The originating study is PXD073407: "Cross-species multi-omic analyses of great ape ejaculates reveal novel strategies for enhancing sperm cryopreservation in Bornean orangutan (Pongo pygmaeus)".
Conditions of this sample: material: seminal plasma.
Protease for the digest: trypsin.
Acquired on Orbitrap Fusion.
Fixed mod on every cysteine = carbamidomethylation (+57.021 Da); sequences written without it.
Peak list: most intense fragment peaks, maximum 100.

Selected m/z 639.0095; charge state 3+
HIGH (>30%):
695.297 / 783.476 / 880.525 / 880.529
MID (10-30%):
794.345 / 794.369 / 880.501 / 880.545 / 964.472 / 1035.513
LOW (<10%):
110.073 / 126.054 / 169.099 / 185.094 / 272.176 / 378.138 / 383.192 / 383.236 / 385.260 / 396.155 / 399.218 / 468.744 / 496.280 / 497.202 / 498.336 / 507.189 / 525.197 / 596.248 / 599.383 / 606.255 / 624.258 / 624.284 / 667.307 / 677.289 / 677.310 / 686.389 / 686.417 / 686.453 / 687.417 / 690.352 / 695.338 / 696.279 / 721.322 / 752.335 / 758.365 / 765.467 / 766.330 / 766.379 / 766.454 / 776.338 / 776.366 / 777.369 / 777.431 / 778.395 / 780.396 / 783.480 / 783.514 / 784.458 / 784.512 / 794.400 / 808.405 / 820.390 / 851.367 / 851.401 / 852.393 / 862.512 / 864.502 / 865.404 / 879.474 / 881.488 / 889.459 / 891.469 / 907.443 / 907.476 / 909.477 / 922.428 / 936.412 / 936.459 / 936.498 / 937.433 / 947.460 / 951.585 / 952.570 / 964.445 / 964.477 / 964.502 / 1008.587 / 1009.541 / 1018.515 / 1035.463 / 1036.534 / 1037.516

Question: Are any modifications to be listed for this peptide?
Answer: No, nothing to report.

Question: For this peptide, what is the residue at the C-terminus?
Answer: R, arginine.

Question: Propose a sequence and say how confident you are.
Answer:
  EEHEVAVLGAPPSTILPR (0.99)

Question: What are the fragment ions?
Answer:
ion	m/z
imm(H)	110.073
int. AP	169.099
int. PS	185.094
y2	272.176
b3-18	378.138
int. PPST	383.192
y7-18^2	383.236
y3	385.260
b3	396.155
y10-17^2	496.280
a4	497.202
y4	498.336
b4-18	507.189
b4	525.197
y5	599.383
b5-18	606.255
b5	624.258
a6	667.307
b6-18	677.289
y6	686.417
y14-17^2	687.417
b6	695.297
y7-18	765.467
a7	766.379
y7-17	766.454
b7-18	776.366
y7	783.476
b7	794.369
y8-18	862.512
y8	880.525
b8	907.443
b9	964.472
y10	1008.587
b10	1035.513